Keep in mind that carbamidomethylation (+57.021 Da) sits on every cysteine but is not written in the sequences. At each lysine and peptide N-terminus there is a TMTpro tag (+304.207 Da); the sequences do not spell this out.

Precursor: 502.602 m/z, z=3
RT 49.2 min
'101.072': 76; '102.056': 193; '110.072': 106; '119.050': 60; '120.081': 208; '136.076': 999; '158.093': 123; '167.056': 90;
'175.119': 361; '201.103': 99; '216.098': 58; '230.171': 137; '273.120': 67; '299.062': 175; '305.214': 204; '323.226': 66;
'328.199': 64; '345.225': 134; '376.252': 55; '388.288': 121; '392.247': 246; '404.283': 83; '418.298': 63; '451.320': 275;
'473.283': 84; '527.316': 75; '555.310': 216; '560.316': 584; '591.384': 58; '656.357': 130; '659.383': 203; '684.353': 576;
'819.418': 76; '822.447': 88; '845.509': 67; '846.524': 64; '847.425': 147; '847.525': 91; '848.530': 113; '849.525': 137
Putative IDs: {"SYEYVSQGLR": "99%"}
Measured neutral mass: 1504.784 Da; Stretches of unproven order: G8-L9
Interpreted peaks: [(101.07, "immonium Q"), (102.06, "immonium E"), (136.08, "immonium Y"), (158.09, "y1-NH3"), (175.12, "y1"), (216.10, "internal SQ"), (273.12, "internal SQG"), (305.21, "tag ion"), (328.20, "y3-NH3"), (345.23, "y3"), (392.25, "b1"), (473.28, "y4"), (527.32, "a2"), (555.31, "b2"), (560.32, "y5"), (656.36, "a3"), (659.38, "y6"), (684.35, "b3"), (822.45, "y7")]

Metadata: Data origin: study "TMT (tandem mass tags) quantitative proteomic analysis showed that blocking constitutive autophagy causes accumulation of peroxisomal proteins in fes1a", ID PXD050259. The sample was sourced from Arabidopsis thaliana. Digestion: trypsin. Acquired on Q Exactive HF with HCD.